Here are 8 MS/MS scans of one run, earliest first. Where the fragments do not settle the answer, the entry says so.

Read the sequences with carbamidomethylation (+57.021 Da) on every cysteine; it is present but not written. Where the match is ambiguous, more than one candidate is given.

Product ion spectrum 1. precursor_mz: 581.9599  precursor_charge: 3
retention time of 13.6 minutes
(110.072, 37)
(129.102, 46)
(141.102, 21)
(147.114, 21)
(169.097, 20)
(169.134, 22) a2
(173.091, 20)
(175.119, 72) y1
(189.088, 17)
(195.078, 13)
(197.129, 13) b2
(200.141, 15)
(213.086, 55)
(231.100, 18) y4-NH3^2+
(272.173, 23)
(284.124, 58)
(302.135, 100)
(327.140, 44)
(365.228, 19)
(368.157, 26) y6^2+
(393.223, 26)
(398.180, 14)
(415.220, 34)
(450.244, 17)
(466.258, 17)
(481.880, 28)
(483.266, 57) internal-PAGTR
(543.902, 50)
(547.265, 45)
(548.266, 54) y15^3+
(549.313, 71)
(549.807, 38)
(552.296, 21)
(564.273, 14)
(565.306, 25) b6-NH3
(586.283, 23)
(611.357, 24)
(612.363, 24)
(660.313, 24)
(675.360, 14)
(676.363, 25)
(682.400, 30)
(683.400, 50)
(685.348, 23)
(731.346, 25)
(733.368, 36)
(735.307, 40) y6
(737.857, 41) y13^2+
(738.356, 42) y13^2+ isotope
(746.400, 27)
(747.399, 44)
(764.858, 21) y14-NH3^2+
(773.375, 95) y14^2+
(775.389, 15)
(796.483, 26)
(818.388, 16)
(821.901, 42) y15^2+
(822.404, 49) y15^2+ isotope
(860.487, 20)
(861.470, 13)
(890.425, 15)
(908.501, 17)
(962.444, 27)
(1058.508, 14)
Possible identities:
* VPAGTRPLSQPCTSDR isolated at M+2, probability 0.85
* something else, probability 0.15
Share of listed intensity explained: 30%; Order taken from the database: G4-Q10, P11-D15

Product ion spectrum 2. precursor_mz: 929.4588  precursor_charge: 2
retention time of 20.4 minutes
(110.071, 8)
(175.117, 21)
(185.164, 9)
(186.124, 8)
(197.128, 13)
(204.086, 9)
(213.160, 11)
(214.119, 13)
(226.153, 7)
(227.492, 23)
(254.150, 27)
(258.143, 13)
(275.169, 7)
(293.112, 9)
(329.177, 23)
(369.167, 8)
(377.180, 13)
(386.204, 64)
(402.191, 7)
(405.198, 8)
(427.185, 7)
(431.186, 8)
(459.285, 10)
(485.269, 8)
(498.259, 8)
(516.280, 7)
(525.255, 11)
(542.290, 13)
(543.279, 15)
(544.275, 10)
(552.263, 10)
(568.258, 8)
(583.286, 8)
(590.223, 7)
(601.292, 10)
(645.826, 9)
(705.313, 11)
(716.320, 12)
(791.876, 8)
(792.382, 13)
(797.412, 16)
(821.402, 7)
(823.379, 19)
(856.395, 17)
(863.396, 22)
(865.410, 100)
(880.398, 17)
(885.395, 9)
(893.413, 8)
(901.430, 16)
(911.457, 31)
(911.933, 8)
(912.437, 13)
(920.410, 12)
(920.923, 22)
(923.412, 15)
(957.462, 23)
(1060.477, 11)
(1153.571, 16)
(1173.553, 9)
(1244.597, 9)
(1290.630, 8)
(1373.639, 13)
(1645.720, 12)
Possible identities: no confident match

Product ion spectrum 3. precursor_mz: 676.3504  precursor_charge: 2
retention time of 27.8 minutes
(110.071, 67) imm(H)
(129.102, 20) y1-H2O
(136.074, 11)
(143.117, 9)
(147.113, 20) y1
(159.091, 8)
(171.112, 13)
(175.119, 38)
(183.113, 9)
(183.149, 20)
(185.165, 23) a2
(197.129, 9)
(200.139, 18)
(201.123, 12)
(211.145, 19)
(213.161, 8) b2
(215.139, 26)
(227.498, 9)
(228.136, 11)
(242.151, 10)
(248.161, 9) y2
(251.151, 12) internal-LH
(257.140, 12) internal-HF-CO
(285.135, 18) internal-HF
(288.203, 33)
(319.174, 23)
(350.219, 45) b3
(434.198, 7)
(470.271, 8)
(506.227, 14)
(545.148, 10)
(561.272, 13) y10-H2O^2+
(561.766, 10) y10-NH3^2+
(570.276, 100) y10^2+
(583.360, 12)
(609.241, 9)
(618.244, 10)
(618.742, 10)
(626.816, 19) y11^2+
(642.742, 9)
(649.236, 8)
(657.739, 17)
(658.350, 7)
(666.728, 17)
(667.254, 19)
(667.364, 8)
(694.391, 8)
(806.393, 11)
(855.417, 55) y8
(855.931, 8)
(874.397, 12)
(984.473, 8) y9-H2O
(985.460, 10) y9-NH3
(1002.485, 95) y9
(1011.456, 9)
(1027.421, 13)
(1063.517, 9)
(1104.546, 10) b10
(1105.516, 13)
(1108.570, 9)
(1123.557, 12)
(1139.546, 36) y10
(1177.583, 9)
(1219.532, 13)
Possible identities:
* VLHFSEIAANTK plus a sodium ion in place of a proton (+21.982 Da), site not determined, probability 0.90

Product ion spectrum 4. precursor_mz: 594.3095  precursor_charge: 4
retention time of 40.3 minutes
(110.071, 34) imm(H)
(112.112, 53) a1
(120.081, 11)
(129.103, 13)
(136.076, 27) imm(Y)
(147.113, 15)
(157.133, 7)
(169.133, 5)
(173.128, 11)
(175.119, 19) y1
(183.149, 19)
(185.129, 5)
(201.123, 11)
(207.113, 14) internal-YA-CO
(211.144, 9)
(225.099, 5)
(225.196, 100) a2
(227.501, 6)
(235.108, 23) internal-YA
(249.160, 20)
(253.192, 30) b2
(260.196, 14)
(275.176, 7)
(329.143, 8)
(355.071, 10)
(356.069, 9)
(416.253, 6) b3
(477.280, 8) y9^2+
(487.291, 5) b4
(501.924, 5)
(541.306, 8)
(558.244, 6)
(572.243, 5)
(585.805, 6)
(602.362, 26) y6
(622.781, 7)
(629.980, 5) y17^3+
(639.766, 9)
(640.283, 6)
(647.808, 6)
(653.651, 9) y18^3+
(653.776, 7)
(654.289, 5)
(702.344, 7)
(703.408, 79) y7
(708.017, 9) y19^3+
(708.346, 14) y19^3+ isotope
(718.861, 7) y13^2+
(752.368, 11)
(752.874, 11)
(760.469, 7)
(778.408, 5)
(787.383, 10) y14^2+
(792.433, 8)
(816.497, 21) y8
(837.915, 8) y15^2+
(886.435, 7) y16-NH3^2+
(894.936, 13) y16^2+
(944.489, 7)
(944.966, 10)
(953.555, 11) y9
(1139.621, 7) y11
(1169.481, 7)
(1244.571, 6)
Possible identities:
* [Delta:H(2)C(2)]-LLYAVNTHCHADHITGSGLLR, probability 0.75
* something else, probability 0.25

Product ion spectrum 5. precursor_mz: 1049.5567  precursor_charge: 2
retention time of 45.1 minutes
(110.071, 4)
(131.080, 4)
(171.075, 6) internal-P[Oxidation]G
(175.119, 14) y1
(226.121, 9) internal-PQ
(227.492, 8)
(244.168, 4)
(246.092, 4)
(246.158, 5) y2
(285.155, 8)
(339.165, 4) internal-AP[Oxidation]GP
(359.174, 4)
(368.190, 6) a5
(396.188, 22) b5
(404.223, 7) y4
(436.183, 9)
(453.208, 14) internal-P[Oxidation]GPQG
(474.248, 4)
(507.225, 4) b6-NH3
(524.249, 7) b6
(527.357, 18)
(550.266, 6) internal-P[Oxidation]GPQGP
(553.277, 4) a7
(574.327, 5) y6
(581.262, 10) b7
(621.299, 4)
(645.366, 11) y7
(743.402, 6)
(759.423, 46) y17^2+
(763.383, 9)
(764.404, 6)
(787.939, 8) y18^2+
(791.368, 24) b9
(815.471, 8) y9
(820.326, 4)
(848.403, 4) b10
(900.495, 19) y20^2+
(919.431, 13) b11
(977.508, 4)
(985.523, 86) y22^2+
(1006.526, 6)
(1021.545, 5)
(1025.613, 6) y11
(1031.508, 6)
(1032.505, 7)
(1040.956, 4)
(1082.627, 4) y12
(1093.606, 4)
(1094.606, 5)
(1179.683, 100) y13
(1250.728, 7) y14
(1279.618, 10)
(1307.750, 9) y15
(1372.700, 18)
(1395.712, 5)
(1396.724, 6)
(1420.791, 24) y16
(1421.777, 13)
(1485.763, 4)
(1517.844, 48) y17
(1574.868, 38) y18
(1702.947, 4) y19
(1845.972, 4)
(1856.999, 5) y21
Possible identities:
* GAP[Oxidation]GPQGPP[Oxidation]GAPGPLGIAGLTGAR, probability 0.75
* something else, probability 0.25

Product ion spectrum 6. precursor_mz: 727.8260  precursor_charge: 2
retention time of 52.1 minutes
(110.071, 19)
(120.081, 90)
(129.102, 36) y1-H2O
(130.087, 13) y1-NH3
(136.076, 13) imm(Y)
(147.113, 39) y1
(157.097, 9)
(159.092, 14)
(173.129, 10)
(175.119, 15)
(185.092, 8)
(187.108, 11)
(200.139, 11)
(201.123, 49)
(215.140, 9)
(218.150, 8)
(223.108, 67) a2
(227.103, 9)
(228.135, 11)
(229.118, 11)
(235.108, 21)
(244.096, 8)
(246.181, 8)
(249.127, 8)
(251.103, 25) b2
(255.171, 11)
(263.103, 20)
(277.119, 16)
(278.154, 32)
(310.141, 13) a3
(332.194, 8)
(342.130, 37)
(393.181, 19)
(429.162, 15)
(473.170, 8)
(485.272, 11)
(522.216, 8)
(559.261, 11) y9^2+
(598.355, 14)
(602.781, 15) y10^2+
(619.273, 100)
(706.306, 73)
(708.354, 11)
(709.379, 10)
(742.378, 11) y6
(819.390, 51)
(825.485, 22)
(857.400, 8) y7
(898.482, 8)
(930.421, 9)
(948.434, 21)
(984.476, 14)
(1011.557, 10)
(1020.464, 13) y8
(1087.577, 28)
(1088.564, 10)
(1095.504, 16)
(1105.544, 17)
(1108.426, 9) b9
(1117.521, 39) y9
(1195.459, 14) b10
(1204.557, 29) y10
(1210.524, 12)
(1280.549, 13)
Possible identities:
* SYSPYDMLESIK with a sodium ion in place of a proton (+21.982 Da); the site is not settled, probability 0.90

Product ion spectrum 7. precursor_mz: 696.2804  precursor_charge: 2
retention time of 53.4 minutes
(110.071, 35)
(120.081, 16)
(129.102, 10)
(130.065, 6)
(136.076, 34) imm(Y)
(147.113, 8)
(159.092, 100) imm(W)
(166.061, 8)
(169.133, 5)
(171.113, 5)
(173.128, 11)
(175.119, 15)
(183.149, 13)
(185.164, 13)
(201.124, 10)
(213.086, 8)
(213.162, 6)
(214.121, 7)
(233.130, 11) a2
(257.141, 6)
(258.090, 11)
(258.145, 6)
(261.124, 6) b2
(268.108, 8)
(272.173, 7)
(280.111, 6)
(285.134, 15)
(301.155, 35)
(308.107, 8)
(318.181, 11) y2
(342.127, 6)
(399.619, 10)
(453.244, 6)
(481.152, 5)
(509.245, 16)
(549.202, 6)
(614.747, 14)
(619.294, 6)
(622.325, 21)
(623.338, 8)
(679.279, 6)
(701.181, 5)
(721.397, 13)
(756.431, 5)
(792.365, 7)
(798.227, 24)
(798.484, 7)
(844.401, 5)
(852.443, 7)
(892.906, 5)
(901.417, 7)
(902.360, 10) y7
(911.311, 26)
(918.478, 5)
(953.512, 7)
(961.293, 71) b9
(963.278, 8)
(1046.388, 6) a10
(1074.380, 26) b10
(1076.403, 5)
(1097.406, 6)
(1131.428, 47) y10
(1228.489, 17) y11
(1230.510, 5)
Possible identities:
* YPGGDCSSDIWL with a sodium ion in place of a proton (+21.982 Da); the site is not settled, probability 0.40
* something else, probability 0.60

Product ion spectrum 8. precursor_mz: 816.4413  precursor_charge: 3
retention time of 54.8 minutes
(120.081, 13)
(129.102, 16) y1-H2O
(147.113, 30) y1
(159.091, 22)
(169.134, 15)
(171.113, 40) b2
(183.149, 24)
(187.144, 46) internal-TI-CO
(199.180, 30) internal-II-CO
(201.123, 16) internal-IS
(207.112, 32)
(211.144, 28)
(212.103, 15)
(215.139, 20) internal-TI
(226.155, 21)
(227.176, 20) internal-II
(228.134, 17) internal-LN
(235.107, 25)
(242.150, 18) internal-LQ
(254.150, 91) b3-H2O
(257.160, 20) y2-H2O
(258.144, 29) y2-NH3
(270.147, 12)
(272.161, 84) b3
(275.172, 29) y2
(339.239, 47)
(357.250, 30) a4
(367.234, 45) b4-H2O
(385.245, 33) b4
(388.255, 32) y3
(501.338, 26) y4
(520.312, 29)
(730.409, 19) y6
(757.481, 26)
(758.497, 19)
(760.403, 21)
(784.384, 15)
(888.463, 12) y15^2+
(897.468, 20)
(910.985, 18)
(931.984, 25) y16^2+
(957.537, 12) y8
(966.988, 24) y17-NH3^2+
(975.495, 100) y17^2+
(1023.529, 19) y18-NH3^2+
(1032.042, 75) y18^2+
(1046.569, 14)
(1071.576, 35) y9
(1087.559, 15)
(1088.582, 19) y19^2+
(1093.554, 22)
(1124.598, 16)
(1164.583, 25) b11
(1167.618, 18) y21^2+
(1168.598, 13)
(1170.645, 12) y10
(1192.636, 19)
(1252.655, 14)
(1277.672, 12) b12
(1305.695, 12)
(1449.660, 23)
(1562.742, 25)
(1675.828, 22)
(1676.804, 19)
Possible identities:
* IGTIISSLNENLVNNLNDILQK + a sodium ion in place of a proton (+21.982 Da) (site open), probability 0.90

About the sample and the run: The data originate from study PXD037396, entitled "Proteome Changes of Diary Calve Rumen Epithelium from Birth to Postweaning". The origin of the sample is Bos taurus. Sample details: strain: Holstein; material: rumen epithelium. The proteins underwent trypsin digestion. Run on Q Exactive HF, fragmented with HCD.